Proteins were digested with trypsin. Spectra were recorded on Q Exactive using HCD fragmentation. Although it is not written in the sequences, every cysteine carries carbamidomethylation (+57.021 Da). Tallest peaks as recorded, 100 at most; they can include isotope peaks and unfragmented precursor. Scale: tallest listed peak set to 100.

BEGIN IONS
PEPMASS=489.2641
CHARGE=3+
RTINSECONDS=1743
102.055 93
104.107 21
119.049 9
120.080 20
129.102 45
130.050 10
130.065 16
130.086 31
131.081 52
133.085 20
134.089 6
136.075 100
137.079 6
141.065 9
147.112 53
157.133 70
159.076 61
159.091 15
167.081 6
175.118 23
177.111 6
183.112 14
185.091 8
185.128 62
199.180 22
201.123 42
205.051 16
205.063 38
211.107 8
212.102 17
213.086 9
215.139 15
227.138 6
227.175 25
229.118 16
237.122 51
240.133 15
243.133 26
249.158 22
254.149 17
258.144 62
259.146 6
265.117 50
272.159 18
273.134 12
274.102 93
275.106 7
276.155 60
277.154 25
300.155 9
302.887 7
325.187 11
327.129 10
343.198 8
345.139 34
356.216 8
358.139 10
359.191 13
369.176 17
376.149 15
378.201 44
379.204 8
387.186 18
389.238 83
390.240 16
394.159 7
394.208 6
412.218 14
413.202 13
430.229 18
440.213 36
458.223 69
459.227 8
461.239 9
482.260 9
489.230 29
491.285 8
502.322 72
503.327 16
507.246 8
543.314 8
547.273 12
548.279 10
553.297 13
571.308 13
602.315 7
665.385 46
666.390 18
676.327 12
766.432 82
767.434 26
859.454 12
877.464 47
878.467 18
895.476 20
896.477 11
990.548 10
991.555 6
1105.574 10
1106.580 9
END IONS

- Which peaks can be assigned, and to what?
  136.075 immonium Y; 274.102 internal-SAD; 102.055 immonium E; 389.238 y3; 766.432 y6; 502.322 y4; 157.133 a2; 458.223 b5; 258.144 y2-H2O; 185.128 b2; 159.076 internal-AS; 276.155 y2; 147.112 y1; 131.081 internal-AS-CO; 237.122 internal-TY-CO; 265.117 internal-TY; 877.464 y7-H2O; 665.385 y5; 129.102 y1-H2O; 378.201 internal-TYL; 201.123 internal-DI-CO; 440.213 b5-H2O; 345.139 internal-ASAD; 130.086 y1-NH3; 767.434 y6 isotope; 243.133 internal-IE; 227.175 internal-LL; 277.154 internal-YL; 249.158 internal-YL-CO; 199.180 internal-LL-CO; 895.476 y7; 666.390 y5 isotope; 430.229 a5; 878.467 y7-H2O isotope; 272.159 b3; 387.186 internal-SADI; 254.149 b3-H2O; 229.118 internal-DI; 503.327 y4 isotope; 390.240 internal-YLL; 215.139 internal-IE-CO; 376.149 internal-ETY-H2O; 553.297 b6-H2O; 571.308 b6; 325.187 b4-H2O; 896.477 y7 isotope; 990.548 y8-H2O; 1105.574 y9-H2O; 1106.580 y9-H2O isotope; 141.065 internal-AS-H2O; 300.155 internal-ADI; 507.246 internal-IETY; 379.204 internal-TYL isotope; 459.227 b5 isotope; 491.285 internal-TYLL; 543.314 a6; 356.216 internal-LLE; 343.198 b4; 275.106 internal-SAD isotope; 394.159 internal-ETY; 991.555 y8-H2O isotope; 137.079 immonium Y isotope; 259.146 y2-H2O isotope

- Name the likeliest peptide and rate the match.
  LASADIETYLLEK - very strong

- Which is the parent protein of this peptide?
  Myosin-2 (Myh2, G3UW82), residues 261 to 273 (shared; other genes: 7).

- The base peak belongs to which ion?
  m/z 136.075 represents immonium Y, namely the immonium ion of tyrosine.

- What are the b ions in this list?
  b2, b3, b4, b5 and b6.